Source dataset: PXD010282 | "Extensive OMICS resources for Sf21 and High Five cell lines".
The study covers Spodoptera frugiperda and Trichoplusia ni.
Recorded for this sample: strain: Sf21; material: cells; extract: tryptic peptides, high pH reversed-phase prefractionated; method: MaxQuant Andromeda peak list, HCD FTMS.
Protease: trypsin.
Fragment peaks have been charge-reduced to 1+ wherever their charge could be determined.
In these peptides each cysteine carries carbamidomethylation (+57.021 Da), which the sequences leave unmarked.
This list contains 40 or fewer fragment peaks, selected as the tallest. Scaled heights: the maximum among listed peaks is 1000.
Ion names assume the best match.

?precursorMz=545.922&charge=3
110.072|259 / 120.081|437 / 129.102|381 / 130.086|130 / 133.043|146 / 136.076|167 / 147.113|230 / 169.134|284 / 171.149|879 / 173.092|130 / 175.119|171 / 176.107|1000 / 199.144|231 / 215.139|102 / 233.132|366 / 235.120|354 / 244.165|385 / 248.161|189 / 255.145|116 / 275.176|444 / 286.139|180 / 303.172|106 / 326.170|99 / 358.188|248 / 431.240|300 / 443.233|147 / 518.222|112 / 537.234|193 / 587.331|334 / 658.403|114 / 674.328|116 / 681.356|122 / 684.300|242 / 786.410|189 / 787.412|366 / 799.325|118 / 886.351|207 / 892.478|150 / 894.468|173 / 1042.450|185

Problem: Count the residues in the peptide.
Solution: It has 14 residues.

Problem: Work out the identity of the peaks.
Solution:
147.11 y1
248.16 y2
537.23 y4
684.30 y5
799.33 y6
886.35 y7
1042.45 y9
326.17 b6^2
129.10 y1-18
130.09 y1-17
431.24 b4-64
587.33 b6-64
233.13 a2
110.07 H immonium
120.08 F immonium
133.04 C(cam) immonium

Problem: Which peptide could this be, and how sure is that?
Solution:
1. M(ox)LPHVGVSDFCETK, 85%
2. MLP(ox)HVGVSDFCETK, 10%
3. MLPH(ox)VGVSDFCETK, 5%

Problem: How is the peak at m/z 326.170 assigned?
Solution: You are looking at b6^2 at m/z 326.170, which corresponds to the first 6 residues (MLPHVG), charge 2+.